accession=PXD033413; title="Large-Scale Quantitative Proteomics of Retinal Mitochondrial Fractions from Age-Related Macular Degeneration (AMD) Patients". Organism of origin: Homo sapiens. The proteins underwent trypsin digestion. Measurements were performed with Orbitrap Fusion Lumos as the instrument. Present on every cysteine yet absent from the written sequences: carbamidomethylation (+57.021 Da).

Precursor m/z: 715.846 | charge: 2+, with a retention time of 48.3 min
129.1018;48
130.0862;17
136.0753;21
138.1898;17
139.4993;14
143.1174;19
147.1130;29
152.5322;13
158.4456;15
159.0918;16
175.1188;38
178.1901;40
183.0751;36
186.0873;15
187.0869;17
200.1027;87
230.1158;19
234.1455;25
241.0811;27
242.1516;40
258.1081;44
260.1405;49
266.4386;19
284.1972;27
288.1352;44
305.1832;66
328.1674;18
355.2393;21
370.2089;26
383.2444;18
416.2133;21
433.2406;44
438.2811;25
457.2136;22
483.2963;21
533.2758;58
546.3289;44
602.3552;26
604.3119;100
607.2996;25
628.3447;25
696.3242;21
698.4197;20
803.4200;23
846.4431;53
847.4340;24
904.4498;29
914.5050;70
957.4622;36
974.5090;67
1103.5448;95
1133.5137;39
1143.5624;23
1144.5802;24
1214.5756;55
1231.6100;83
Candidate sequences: {"AQQEQELAAD[Dehydrated]AFK": "85%"}
Mods: dehydration on D10; Formula: C62H95N17O22; Backbone bonds with an ion: 7 of 12; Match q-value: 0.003; Source protein: Glucosidase 2 subunit beta (PRKCSH, P14314); Observed mass: 1429.677 Da; Order not fixed by the main ion series: A1-Q2, E6-L7, A9-F12
Assignments:
- 147.1130: y_1
- 533.2758: y_5
- 604.3119: y_6
- 846.4431: y_8
- 974.5090: y_9
- 1103.5448: y_10
- 1231.6100: y_11
- 200.1027: b_2
- 328.1674: b_3
- 457.2136: b_4
- 129.1018: y_1-H2O
- 130.0862: y_1-NH3
- 957.4622: y_9-NH3
- 1214.5756: y_11-NH3
- 607.2996: y_11-H2O^2+
- 183.0751: b_2-NH3